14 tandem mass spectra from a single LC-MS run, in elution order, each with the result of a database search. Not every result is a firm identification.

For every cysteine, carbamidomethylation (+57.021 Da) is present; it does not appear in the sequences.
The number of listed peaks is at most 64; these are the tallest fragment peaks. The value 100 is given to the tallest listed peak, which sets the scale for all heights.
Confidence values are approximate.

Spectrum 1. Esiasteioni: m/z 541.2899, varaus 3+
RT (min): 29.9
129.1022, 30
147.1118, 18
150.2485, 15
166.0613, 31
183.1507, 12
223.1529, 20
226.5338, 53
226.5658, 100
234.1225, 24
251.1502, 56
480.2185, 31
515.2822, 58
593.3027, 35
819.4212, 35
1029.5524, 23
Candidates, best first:
1. IHINDPLDKQATEK: 90%
Elemental formula: C70H116N20O24
Mass error: +0.5 ppm
Backbone bonds with an ion: 4 of 13
Taxon: Fervidobacterium gondwanense
Residues the ladder does not order: I1-H2, I3-D5, P6-L7, D8-E13
Peak identities: 515.2822 y9²⁺, 251.1502 b2, 593.3027 b5, 819.4212 y7, 480.2185 HIND internal, 129.1022 y1-H2O, 1029.5524 y9, 223.1529 a2, 147.1118 y1

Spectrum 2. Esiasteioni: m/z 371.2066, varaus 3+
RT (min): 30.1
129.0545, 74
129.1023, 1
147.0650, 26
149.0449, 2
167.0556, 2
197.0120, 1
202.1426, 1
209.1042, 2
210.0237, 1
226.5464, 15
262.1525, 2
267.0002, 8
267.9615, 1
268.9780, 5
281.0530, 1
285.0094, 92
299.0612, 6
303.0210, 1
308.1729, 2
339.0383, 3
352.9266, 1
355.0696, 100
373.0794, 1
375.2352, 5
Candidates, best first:
1. AHVINAMLSR: 90%
Elemental formula: C47H82N16O13S
Mass error: +1.1 ppm
Backbone bonds with an ion: 4 of 9
Taxon: Fervidobacterium gondwanense
Residues the ladder does not order: A1-H2, I4-M7, S9-R10
Peak identities: 375.2352 y3, 262.1525 y2, 209.1042 b2, 308.1729 b3

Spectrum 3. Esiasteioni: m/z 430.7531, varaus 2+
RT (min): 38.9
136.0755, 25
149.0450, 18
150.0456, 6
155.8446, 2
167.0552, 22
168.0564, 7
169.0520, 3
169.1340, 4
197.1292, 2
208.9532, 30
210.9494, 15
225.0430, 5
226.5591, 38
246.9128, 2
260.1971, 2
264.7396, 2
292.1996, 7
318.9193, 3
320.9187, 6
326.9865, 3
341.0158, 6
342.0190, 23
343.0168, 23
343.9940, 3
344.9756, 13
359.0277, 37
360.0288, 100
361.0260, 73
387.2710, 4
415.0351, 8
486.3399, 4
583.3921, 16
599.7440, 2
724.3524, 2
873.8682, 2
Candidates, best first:
1. GGYPVIVR: 90%
Elemental formula: C40H65N11O10
Mass error: +0.1 ppm
Backbone bonds with an ion: 3 of 7
Taxon: Fervidobacterium gondwanense
Residues the ladder does not order: G1-Y3, I6-R8
Peak identities: 136.0755 Imm-Y, 583.3921 y5, 292.1996 y5²⁺, 486.3399 y4, 387.2710 y3

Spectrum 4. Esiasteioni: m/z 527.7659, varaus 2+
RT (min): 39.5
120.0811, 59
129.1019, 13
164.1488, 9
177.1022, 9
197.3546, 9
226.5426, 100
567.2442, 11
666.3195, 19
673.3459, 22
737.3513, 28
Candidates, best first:
1. FGIAVM(ox)EGSK: 90%
Elemental formula: C46H75N11O15S
Mass error: +0.7 ppm
Backbone bonds with an ion: 3 of 9
Taxon: Fervidobacterium gondwanense
Residues the ladder does not order: F1-I3, M6-K10
Peak identities: 120.0811 Imm-F, 737.3513 y7, 666.3195 y6, 129.1019 y1-H2O, 567.2442 y5, 177.1022 a2

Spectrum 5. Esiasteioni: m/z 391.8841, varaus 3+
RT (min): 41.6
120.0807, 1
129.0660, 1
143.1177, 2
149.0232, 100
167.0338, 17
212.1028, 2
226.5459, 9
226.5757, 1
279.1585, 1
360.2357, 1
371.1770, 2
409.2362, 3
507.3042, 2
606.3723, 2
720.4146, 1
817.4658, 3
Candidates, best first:
1. AGLDPNVFGKR: 90%
Elemental formula: C52H84N16O15
Mass error: +0.2 ppm
Backbone bonds with an ion: 6 of 10
Taxon: Fervidobacterium gondwanense
Residues the ladder does not order: A1-G2, L3-D4, G9-R11
Peak identities: 409.2362 y7²⁺, 817.4658 y7, 507.3042 y4, 606.3723 y5, 720.4146 y6, 129.0660 b2, 360.2357 y3, 120.0807 Imm-F

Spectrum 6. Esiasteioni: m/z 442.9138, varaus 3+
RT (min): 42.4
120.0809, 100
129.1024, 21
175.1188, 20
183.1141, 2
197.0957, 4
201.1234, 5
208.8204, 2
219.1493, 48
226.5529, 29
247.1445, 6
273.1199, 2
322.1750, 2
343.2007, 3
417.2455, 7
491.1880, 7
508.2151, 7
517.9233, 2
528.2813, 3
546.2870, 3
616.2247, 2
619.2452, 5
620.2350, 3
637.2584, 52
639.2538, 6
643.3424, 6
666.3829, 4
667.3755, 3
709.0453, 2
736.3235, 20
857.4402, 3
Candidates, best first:
1. EVLKVDPELER: 90%
Elemental formula: C58H99N15O20
Mass error: +0.4 ppm
Backbone bonds with an ion: 5 of 10
Taxon: Fervidobacterium gondwanense
Residues the ladder does not order: E1-K4, V5-D6, L9-E10
Peak identities: 175.1188 y1, 417.2455 y3, 643.3424 y5, 201.1234 a2, 666.3829 b6-H2O, 546.2870 y4, 857.4402 y7, 528.2813 y4-H2O, 667.3755 b6-NH3, 322.1750 y5²⁺

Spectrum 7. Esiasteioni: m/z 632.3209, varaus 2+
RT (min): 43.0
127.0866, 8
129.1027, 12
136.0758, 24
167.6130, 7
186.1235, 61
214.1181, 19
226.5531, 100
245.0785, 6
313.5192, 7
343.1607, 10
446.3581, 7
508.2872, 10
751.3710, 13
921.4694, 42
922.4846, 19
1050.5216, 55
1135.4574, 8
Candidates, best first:
1. NVEGLNEAVYR: 90%
Elemental formula: C54H86N16O19
Mass error: +1.4 ppm
Backbone bonds with an ion: 4 of 10
Taxon: Fervidobacterium gondwanense
Residues the ladder does not order: N1-V2, G4-L5, N6-E7, A8-R11
Peak identities: 186.1235 a2, 1050.5216 y9, 921.4694 y8, 136.0758 Imm-Y, 214.1181 b2, 751.3710 y6, 508.2872 y4, 343.1607 b3

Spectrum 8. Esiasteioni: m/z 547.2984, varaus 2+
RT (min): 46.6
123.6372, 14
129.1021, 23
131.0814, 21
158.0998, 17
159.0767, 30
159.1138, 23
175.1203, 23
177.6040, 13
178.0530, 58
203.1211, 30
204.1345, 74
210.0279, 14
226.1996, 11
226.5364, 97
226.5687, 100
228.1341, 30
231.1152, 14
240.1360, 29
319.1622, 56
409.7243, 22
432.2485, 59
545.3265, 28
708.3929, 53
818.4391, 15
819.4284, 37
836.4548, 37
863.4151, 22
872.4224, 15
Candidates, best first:
1. ASVQYIIDGK: 99%
Elemental formula: C49H80N12O16
Mass error: +0.7 ppm
Backbone bonds with an ion: 7 of 9
Taxon: Fervidobacterium gondwanense
Residues the ladder does not order: A1-S2, G9-K10
Peak identities: 204.1345 y2, 432.2485 y4, 319.1622 y3, 708.3929 y6, 819.4284 y7-NH3, 836.4548 y7, 159.0767 b2, 228.1341 VQ internal, 240.1360 b3-H2O, 545.3265 y5, 129.1021 y1-H2O, 409.7243 y7-H2O²⁺, 131.0814 a2, 818.4391 y7-H2O

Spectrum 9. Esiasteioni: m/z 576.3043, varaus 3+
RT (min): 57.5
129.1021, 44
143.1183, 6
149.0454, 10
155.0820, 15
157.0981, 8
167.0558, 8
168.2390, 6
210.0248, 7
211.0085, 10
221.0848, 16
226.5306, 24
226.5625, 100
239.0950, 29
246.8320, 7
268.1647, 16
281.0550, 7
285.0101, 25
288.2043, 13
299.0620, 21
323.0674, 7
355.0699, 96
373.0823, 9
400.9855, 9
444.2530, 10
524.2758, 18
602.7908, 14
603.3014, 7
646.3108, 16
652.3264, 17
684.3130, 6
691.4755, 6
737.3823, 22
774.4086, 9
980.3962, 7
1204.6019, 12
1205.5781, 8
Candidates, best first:
1. GVPGLVSDDLKNDELR: 99%
Elemental formula: C73H123N21O27
Mass error: +0.8 ppm
Backbone bonds with an ion: 8 of 15
Taxon: Fervidobacterium gondwanense
Residues the ladder does not order: G1-V2, G4-L5, S7-D9, N12-E14, L15-R16
Peak identities: 129.1021 a2, 737.3823 y13²⁺, 524.2758 y14³⁺, 652.3264 y11²⁺, 268.1647 PGL internal, 646.3108 y5, 602.7908 y10²⁺, 288.2043 y2, 1204.6019 y10, 444.2530 y7²⁺, 774.4086 y6, 157.0981 b2

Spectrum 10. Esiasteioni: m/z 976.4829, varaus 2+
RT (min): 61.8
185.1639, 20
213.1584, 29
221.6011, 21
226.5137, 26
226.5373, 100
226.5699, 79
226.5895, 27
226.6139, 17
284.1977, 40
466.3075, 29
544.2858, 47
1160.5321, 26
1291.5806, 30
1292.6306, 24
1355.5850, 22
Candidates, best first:
1. IVALSIM(ox)NSSTSGMPSQGR: 35%
2. IVALSIMNSSTSGM(ox)PSQGR: 25%
Peak identities (first sequence): 544.2858 y5, 284.1977 b3, 213.1584 b2, 466.3075 b5-H2O, 1355.5850 y13, 185.1639 a2

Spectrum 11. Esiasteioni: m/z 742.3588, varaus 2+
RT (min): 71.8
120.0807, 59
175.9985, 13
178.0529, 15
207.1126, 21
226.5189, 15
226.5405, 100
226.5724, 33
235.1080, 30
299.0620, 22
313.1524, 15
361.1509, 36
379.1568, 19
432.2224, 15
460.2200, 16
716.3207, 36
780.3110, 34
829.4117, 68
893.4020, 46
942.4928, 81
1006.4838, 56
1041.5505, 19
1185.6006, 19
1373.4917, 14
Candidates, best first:
1. FSGSVLIDDEVM(ox)R: 90%
Elemental formula: C63H102N16O23S
Mass error: +0.4 ppm
Backbone bonds with an ion: 5 of 12
Taxon: Fervidobacterium gondwanense
Residues the ladder does not order: F1-S2, G3-S4, D8-R13
Peak identities: 120.0807 Imm-F, 1006.4838 y8, 893.4020 y7, 361.1509 b4-H2O, 716.3207 y6-CH4SO, 780.3110 y6, 235.1080 b2, 207.1126 a2, 379.1568 b4, 1041.5505 y9-CH4SO, 1185.6006 y11-CH4SO, 460.2200 b5-H2O

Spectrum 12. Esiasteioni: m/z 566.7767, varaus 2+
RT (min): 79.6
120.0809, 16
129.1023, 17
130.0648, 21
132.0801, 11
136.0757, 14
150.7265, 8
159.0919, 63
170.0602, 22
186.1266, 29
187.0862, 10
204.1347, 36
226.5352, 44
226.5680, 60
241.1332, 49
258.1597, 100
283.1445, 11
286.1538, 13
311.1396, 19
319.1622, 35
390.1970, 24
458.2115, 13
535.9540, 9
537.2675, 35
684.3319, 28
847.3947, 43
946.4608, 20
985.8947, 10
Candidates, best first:
1. WVYFFADGK: 99%
Elemental formula: C58H73N11O13
Mass error: -0.1 ppm
Backbone bonds with an ion: 7 of 8
Taxon: Fervidobacterium gondwanense
Residues the ladder does not order: G8-K9
Peak identities: 258.1597 a2, 159.0919 Imm-W, 847.3947 y7, 204.1347 y2, 319.1622 y3, 537.2675 y5, 684.3319 y6, 390.1970 y4, 946.4608 y8, 311.1396 YF internal, 129.1023 y1-H2O, 120.0809 Imm-F, 136.0757 Imm-Y, 286.1538 b2, 283.1445 YF-CO internal, 187.0862 y4-NH3²⁺

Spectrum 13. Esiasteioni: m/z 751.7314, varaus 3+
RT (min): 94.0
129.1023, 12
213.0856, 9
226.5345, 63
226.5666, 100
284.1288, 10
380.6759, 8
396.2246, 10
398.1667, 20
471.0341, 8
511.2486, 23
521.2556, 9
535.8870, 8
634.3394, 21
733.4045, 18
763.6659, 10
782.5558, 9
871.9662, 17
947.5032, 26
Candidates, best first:
1. DPANLPWKDLGVDVVIESTGK: 90%
Elemental formula: C101H161N25O33
Mass error: +1.6 ppm
Backbone bonds with an ion: 7 of 20
Taxon: Fervidobacterium gondwanense
Residues the ladder does not order: D1-P2, A3-N4, P6-V12, D13-V14, E17-K21
Peak identities: 947.5032 y9, 511.2486 b5, 634.3394 y6, 398.1667 b4, 733.4045 y7, 871.9662 y16²⁺, 129.1023 y1-H2O, 396.2246 PANL internal, 521.2556 y5, 213.0856 b2

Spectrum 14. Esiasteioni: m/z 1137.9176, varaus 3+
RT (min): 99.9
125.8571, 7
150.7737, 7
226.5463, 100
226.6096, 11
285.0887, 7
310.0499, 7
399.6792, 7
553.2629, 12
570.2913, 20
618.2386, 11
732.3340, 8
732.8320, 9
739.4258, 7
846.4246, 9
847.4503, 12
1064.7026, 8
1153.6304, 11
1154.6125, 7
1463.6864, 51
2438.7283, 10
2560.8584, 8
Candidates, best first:
1. AGNVEVPLVLQMGSLVDLLPEDFEPDWTSLK: 60%
Peak identities: 1463.6864 y12, 570.2913 b6, 553.2629 b6-NH3, 618.2386 PEDFE internal, 732.8320 y12²⁺+i, 846.4246 y7, 732.3340 y12²⁺

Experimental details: Species sampled: Fervidobacterium gondwanense DSM 13020. Sample details: strain: DSM 13020; genome: CP126501. Proteins were proteolysed with trypsin. Run on Orbitrap Exploris 480.